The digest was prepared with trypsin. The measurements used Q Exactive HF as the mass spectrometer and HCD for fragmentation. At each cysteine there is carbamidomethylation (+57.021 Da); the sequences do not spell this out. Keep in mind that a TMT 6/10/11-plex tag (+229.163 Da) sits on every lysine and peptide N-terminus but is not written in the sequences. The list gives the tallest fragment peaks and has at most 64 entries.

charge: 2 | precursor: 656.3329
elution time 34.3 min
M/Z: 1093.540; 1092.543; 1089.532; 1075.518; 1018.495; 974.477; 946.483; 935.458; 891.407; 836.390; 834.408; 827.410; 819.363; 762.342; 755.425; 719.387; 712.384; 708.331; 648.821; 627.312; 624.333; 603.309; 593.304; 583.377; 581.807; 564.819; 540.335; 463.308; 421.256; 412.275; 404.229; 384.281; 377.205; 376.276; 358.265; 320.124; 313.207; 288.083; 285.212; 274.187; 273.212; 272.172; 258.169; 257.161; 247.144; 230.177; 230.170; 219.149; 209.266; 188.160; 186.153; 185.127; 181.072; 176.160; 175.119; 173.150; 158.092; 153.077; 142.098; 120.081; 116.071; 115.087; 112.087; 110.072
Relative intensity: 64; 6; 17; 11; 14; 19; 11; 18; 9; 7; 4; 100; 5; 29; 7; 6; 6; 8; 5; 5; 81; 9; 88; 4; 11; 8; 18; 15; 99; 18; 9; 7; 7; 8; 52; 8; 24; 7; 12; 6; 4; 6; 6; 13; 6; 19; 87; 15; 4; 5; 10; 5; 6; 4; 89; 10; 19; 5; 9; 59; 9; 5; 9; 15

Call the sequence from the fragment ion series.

From precursor m/z 656.3329 and charge 2+, the neutral mass comes to 1310.651 Da.

y series, read from the C-terminus, starting from water plus a proton (19.018):
y1 175.119: +156.101 = R
y2 274.187: +99.068 = V
y3 421.256: +147.069 = F
y5 593.304: +172.048 = possibly D + G
y6 708.331: +115.027 = D
y7 836.390: +128.059 = Q
y8 935.458: +99.068 = V
From the end of the y ladder to the whole peptide (MH+): 376.20 = M(+15.99) with the terminal +229.16

b ladder, starting at 1.007 for a proton, read from the N-terminus:
b1 377.205: +376.198 = M(+15.99) with the terminal +229.16
b ion 891.407: +514.202 = a gap, left open
Last b ion to MH+ minus water: 402.24 = a gap, left open

Partial sequence: M(ox)VQD[gap 172.048]FVR.

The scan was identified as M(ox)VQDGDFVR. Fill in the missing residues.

172.048: GD, 172.048 by calculation
Its calculated mass is 1310.649 Da, and the precursor gives 1310.651.

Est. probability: 0.99
What each peak is: b6-CH4SO+ = 827.410 | y3+ = 421.256 | y1+ = 175.119 | y5+ = 593.304 | intact tag = 230.170 | prec-CH4SO++ = 624.333 | F immonium = 120.081 | b7-CH4SO+ = 974.477 | y1-NH3+ = 158.092 | b2-CH4SO+ = 412.275 | y8+ = 935.458 | b3-CH4SO+ = 540.335 | y2-NH3+ = 257.161 | y3-NH3+ = 404.229 | b6+ = 891.407 | R-NH3 immonium = 112.087 | y6+ = 708.331 | internal GDF = 320.124 | y7+ = 836.390 | internal DGD = 288.083 | b1+ = 377.205 | b5-CH4SO+ = 712.384 | y2+ = 274.187 | y7-NH3+ = 819.363